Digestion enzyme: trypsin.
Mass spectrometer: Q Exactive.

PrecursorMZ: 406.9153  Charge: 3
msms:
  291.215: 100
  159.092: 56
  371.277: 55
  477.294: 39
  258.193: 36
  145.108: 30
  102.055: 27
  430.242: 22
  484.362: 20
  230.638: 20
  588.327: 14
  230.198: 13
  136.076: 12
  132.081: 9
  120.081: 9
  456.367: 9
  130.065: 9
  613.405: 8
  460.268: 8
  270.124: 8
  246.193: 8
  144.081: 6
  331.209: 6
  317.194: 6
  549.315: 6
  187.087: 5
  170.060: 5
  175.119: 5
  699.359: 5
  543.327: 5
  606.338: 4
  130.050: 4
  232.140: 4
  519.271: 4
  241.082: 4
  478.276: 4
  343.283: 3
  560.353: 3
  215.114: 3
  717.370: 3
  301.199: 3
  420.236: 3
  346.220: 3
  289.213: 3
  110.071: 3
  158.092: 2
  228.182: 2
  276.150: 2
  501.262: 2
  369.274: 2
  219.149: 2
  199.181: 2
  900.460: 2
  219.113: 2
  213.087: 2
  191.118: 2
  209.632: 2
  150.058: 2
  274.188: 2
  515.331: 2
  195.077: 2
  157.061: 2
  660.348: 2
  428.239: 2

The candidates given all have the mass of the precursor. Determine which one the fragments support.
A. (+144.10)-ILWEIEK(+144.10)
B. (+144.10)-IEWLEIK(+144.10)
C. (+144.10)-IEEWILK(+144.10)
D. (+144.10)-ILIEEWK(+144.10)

D, i.e. (+144.10)-ILIEEWK(+144.10).

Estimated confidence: firm, 99%
Fragment matches:
102.055	immonium E
145.108	intact tag
159.092	immonium W
230.198	a1
230.638	y2-NH3^2
258.193	b1
274.188	y1-NH3
291.215	y1
343.283	a2
371.277	b2
456.367	a3
460.268	y2-NH3
477.294	y2
484.362	b3
588.327	y3-H2O
606.338	y3
613.405	b4
717.370	y4-H2O